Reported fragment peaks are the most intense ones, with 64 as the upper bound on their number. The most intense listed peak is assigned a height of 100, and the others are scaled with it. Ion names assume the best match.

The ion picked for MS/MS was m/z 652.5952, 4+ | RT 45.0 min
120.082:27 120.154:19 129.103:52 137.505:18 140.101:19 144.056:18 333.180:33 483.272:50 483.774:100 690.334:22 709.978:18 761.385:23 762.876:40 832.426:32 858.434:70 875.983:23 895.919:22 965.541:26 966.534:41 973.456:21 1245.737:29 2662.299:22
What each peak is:
858.434	y8
129.103	y1-H2O
333.180	y3
120.082	imm(F)
690.334	y6
973.456	y9
Peptide candidates:
  LGLDVVKDMIFGAKFDPAELDGEK	0.60
  another sequence or form	0.40

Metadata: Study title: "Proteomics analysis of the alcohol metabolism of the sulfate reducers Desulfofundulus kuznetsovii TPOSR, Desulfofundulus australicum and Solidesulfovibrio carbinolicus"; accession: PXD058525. Recorded for this sample: material: cells; genotype: wild type; treatment: electron donor: ethanol; dose: 20 mM; medium: sulfate basal medium with cobalt and vitamin B12; time: mid-exponential phase. Protease used: trypsin. Measured on Orbitrap Exploris 480 (HCD).